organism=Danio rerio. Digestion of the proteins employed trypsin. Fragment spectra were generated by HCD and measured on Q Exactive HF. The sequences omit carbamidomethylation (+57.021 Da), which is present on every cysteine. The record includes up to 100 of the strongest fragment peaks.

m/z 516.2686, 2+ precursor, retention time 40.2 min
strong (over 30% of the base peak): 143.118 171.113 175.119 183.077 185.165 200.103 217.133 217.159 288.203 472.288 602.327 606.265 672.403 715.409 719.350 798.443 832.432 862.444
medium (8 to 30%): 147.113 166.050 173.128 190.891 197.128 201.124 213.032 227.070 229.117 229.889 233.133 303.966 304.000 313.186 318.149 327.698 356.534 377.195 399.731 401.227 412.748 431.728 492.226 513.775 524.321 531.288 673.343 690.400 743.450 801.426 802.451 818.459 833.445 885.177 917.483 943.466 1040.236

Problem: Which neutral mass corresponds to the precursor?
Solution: Subtract 1.00728 from the m/z and multiply the result by 2: 1030.523 Da.

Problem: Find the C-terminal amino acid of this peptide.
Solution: Arginine, written R.

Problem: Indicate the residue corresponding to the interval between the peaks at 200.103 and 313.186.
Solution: A gap of 113.083 fits leucine or isoleucine (L/I), residue mass 113.084.

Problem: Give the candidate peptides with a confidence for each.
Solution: AQILNDMAR
Confidence: 0.99

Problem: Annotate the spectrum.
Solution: 832.432 -> y7 | 200.103 -> b2 | 719.350 -> y6 | 175.119 -> y1 | 606.265 -> y5 | 183.077 -> b2-17 | 377.195 -> y3 | 943.466 -> y8-17 | 492.226 -> y4 | 313.186 -> b3
Another precursor seems to contribute: AVM[Oxidation]LAQDIR, charge 2, m/z 516.78; its peaks: 171.113 -> b2 | 288.203 -> y2 | 318.149 -> b3 | 531.288 -> y4 | 602.327 -> y5 | 715.409 -> y6 | 862.444 -> y7